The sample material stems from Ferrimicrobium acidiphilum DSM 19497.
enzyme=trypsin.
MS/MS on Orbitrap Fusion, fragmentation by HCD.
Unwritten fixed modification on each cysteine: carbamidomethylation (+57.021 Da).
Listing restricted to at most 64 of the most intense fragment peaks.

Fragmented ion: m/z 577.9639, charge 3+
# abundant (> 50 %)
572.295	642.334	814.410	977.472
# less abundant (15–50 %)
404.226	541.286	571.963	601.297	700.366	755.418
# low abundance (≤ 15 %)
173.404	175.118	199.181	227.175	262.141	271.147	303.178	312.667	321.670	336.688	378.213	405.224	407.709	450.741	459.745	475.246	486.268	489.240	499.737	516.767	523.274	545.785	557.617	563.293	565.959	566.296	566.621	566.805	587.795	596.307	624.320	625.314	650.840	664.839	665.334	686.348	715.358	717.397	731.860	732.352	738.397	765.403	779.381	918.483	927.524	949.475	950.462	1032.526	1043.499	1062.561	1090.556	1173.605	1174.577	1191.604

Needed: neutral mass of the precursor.
Neutral mass = 3 × (m/z − 1.00728) = 1730.870 Da.

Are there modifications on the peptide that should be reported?
None to report.

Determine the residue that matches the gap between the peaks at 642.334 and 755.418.
Gap 113.084: leucine or isoleucine (L/I), residue mass 113.084.

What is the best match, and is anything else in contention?
LRTDDVNYLTHTQR (99%)

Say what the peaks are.
  175.118 y1
  303.178 y2
  404.226 y3
  541.286 y4
  271.147 y4(2+)
  642.334 y5
  321.670 y5(2+)
  755.418 y6
  378.213 y6(2+)
  918.483 y7
  459.745 y7(2+)
  1032.526 y8
  516.767 y8(2+)
  566.296 y9(2+)
  486.268 b4
  601.297 b5
  700.366 b6
  814.410 b7
  407.709 b7(2+)
  977.472 b8
  489.240 b8(2+)
  1090.556 b9
  545.785 b9(2+)
  1191.604 b10
  596.307 b10(2+)
  664.839 b11(2+)
  715.358 b12(2+)
  523.274 y4-18
  262.141 y4-18(2+)
  624.320 y5-18
  625.314 y5-17
  312.667 y5-18(2+)
  738.397 y6-17
  450.741 y7-18(2+)
  1174.577 b10-17
  587.795 b10-17(2+)
  949.475 a8
  1062.561 a9
  571.963 parent-18(3+)
  572.295 parent-17(3+)

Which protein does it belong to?
Glutamate--tRNA ligase (gltX, A0A0D8FW12), residues 377 to 390.

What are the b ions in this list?
b4, b5, b6, b7, b8, b9, b10, b11 and b12.

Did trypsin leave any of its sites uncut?
Yes; the enzyme missed 1, after R2.